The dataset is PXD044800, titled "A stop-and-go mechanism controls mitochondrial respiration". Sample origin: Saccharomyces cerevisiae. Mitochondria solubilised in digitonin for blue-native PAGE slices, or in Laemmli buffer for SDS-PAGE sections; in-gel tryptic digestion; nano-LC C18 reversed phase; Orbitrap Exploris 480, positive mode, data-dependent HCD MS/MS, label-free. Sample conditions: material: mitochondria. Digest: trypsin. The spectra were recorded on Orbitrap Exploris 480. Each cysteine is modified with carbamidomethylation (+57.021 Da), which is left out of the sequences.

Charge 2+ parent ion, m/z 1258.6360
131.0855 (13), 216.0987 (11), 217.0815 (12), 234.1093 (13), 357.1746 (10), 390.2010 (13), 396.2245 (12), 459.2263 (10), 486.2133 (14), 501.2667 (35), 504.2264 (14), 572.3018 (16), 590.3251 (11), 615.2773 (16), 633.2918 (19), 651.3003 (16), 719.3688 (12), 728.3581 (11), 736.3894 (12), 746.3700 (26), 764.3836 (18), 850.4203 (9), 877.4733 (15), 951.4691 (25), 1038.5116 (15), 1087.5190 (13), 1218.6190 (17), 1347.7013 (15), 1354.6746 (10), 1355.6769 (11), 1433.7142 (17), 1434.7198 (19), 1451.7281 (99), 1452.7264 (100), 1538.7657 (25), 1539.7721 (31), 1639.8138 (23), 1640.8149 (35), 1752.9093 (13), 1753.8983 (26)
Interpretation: SSSIEFLLTSPPAVHSFNTPAVQS (confidence 90%)
PTMs: none; Formula: C113H174N28O37; Calculated monoisotopic mass: 2515.2595 Da; Precursor mass error: -0.8 ppm; Bonds covered: 10 of 23; Stretches of unproven order: S1-E5, P12-V14, H15-T19, P20-V22, Q23-S24
Fragment ions: 216.0987 y2-H2O+ | 217.0815 y2-NH3+ | 234.1093 y2+ | 357.1746 b4-H2O+ | 390.2010 int(IEF) | 396.2245 int(PAVQ) | 486.2133 int(HSFN) | 501.2667 y5+ | 504.2264 b5+ | 633.2918 b6-H2O+ | 651.3003 b6+ | 736.3894 a7+ | 746.3700 b7-H2O+ | 764.3836 b7+ | 877.4733 b8+ | 1087.5190 y10+ | 1354.6746 y13+ | 1355.6769 y13+ M+1 | 1433.7142 y14-H2O+ | 1434.7198 y14-NH3+ | 1451.7281 y14+ | 1452.7264 y14+ M+1 | 1538.7657 y15+ | 1539.7721 y15+ M+1 | 1639.8138 y16+ | 1640.8149 y16+ M+1 | 1752.9093 y17+ | 1753.8983 y17+ M+1